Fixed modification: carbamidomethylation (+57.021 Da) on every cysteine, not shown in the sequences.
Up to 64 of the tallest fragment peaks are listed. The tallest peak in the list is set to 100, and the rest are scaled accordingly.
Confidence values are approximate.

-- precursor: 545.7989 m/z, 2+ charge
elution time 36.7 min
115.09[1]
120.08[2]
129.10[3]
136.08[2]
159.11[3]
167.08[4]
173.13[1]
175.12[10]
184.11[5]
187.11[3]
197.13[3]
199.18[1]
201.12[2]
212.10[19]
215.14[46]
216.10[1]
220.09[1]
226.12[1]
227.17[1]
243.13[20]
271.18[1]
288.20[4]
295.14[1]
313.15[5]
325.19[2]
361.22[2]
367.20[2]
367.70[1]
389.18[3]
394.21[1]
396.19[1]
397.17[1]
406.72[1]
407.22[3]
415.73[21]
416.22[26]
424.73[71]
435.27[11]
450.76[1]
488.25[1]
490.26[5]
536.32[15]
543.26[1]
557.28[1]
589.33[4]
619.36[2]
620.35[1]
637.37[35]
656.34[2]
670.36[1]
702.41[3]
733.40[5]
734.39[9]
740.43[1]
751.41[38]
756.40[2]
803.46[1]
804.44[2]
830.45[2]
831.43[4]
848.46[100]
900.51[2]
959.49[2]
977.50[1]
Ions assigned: 175.12 = y1 +R; 288.20 = y2 +L; 435.27 = y3 +F; 536.32 = y4 +T; 637.37 = y5 +T; 751.41 = y6 +N; 848.46 = y7 +P; 424.73 = y7 2+; 977.50 = y8 +E; 243.13 = b2 +LE; 271.18 = y2-NH3; 619.36 = y5-H2O; 733.40 = y6-H2O; 734.39 = y6-NH3; 367.20 = y6-H2O 2+; 830.45 = y7-H2O; 831.43 = y7-NH3; 415.73 = y7-H2O 2+; 416.22 = y7-NH3 2+; 959.49 = y8-H2O; 215.14 = a2; 184.11 = internal PN-CO; 212.10 = internal PN; 216.10 = internal NT; 295.14 = internal PNT-H2O; 313.15 = internal PNT; 120.08 = imm F
Likeliest peptide: LEPNTTFLR - confident
Chemical formula: C49H79N13O15
Monoisotopic mass: 1089.5819 Da
Error: +1.3 ppm
Intensity explained: 86%
Species: Homo sapiens
Precursor neutral mass: 1089.583 Da

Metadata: Sample species: Homo sapiens. Fragmentation was carried out by HCD.